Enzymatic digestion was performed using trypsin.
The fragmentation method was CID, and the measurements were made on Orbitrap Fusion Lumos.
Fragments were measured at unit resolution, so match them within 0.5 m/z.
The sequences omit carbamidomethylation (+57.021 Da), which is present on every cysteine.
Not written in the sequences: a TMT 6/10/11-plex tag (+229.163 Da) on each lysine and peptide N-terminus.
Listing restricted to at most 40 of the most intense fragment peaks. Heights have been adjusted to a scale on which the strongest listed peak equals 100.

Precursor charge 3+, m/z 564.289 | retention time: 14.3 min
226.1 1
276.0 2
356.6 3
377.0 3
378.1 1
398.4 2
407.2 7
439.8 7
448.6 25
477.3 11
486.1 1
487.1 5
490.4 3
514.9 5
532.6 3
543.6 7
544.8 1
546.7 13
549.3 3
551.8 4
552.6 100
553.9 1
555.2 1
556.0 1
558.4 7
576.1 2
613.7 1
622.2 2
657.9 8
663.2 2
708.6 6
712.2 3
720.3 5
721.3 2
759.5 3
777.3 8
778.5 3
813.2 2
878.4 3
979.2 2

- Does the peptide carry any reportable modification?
  Negative.

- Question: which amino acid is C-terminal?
  R, arginine.

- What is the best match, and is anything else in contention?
  EQPQTTGGSQATTR
Match confidence: 0.99

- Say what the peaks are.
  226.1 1 n/a
276.0 2 y2
356.6 3 n/a
377.0 3 y3
378.1 1 n/a
398.4 2 n/a
407.2 7 n/a
439.8 7 y9 2+
448.6 25 n/a
477.3 11 b7-H2O 2+
486.1 1 n/a
487.1 5 b2
490.4 3 y10 2+
514.9 5 b8 2+
532.6 3 n/a
543.6 7 n/a
544.8 1 n/a
546.7 13 n/a
549.3 3 b9-H2O 2+
551.8 4 n/a
552.6 100 n/a
553.9 1 n/a
555.2 1 n/a
556.0 1 n/a
558.4 7 n/a
576.1 2 n/a
613.7 1 n/a
622.2 2 b10 2+
657.9 8 b11 2+ or y13-H2O 2+
663.2 2 n/a
708.6 6 n/a
712.2 3 b4
720.3 5 y7
721.3 2 y7 isotope
759.5 3 n/a
777.3 8 y8
778.5 3 y8 isotope
813.2 2 b5
878.4 3 y9
979.2 2 y10

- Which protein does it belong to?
  Ladinin-1 (Lad1, P57016), residues 304 to 317.

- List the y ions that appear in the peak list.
  y2, y3, y7, y8, y9 and y10.

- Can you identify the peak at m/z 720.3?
  The peak at m/z 720.3 is y7: the last 7 residues (GSQATTR), charge 1+.

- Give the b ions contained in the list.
  b2, b4, b5, b8 and b10.